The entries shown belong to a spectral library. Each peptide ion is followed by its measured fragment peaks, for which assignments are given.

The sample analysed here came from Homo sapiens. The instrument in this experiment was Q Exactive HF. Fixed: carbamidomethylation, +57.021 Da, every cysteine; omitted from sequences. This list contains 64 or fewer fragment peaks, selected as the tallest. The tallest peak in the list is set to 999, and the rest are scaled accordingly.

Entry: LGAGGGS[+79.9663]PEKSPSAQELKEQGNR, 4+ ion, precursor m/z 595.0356
101.0715	214	immonium Q
129.0660	191	internal-GA
129.1025	988	?
143.1180	322	a2
171.1129	999	b2
175.1190	189	y1
183.1492	96	?
197.1284	91	?
242.1505	87	b3
244.1657	168	?
296.1239	102	?
346.1833	152	y3
355.1981	83	internal-PEK
366.1938	209	y6++
369.1512	137	?
396.2600	79	?
422.7356	250	y7++
474.2421	379	y4
542.2836	80	y9-H2O++
542.7719	83	y9-NH3++
546.7684	149	?
551.2853	82	y9++
585.2751	98	y5-H2O
586.8066	92	y10++
599.9745	142	y16+++
600.3091	200	y16+++ iso1
603.2850	917	y5
622.9818	89	?
623.3137	121	?
630.3190	80	y11++
637.8975	105	?
639.4189	313	?
641.9891	196	?
660.9962	197	?
673.9995	78	?
674.3312	156	?
678.8474	452	y12++
680.0036	858	?
693.9912	117	?
698.0113	121	?
703.6829	439	?
704.0170	681	?
710.3505	98	?
712.6619	244	y20+++
714.3511	110	y6-NH3
716.6868	96	?
722.3629	424	y13++
722.6899	954	?
728.6950	113	?
731.3798	724	y6
736.3430	87	y21+++
736.6767	132	y21+++ iso1
749.6801	82	?
755.3489	291	y22+++
786.4116	233	y14++
844.4641	449	y7
849.5575	262	?
850.9307	82	y15++
890.4578	79	y16-H2O++
899.4592	332	y16++
973.5071	425	y8
1020.0025	97	?
1101.5664	159	y9
1356.6880	132	y12
ID confidence: 99%

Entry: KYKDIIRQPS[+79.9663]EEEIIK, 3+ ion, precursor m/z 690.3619
101.1079	40	a1
129.1024	999	y1-H2O
130.0864	223	y1-NH3
136.0758	72	immonium Y
147.1128	361	y1
175.1189	46	?
242.1861	39	y2-H2O
247.1442	92	?
260.1969	194	y2
274.1034	137	?
274.1549	45	b2-H2O
275.1393	47	b2-NH3
292.1656	118	b2
342.1666	42	?
373.2806	61	y3
412.6985	130	?
426.1982	130	?
444.2090	152	?
455.2501	38	?
502.3238	33	y4
512.2711	33	?
516.2419	33	?
523.3115	34	b8++
529.2985	75	?
539.2823	43	?
557.2928	83	?
650.2781	72	?
652.0281	89	?
654.3335	37	?
657.7020	323	parent-H3PO4+++
662.3657	44	y11-H3PO4++
663.7047	41	?
670.8705	31	b11-H3PO4++
684.6866	32	parent-NH3+++
710.8748	56	?
718.9097	110	y12-H3PO4++
727.3349	45	?
735.3927	55	b12-H3PO4++
735.8749	62	?
736.3648	48	?
767.4163	32	?
767.9114	46	?
776.4233	206	y13-H3PO4++
785.9193	39	?
791.4021	68	?
792.4056	82	?
799.9124	304	b13-H3PO4++
806.3794	42	?
807.3636	32	?
824.3900	967	?
840.4708	272	y14-H3PO4++
842.4573	81	?
847.9462	53	?
848.8885	60	?
856.4542	229	b14-H3PO4++
889.4520	32	y14++
905.4445	31	b14++
912.9963	70	b15-H3PO4++
913.4968	93	b15-H3PO4++ iso1
917.5215	32	?
922.0019	276	y15-H3PO4++
926.4821	88	y8-H3PO4
994.4951	93	?
1045.6154	33	b8
ID confidence: 99%